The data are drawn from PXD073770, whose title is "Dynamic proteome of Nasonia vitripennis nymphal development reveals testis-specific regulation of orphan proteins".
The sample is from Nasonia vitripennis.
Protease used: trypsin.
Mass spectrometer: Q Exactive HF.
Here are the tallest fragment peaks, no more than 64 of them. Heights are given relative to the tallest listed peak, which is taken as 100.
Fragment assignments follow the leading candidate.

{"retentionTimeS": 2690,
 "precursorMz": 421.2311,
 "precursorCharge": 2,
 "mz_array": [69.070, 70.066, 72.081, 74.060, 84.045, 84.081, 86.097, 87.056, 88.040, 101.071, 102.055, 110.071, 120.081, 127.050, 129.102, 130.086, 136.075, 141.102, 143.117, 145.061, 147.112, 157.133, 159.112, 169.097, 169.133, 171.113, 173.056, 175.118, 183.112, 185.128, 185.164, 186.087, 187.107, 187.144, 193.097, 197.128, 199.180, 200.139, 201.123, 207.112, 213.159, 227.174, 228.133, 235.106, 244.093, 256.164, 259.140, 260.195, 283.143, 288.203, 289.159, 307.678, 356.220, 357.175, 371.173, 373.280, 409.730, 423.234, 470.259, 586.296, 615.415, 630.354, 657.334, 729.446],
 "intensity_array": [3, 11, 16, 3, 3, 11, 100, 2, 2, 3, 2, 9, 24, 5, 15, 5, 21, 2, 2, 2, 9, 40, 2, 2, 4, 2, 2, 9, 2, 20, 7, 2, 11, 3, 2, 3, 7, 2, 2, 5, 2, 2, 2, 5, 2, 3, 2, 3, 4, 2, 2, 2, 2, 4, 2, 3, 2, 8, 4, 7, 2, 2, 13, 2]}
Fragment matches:
175.118 y1
423.234 y3
586.296 y4
657.334 y5
185.128 b2
256.164 b3
259.140 y2-NH3
157.133 a2
207.112 AY-CO internal
235.106 AY internal
74.060 imm(T)
86.097 imm(L/I)
120.081 imm(F)
136.075 imm(Y)
Possible peptides:
#1 ALAYFTR	good, 95%
Theoretical neutral mass: 840.4494 Da; Bonds covered: 4 of 6; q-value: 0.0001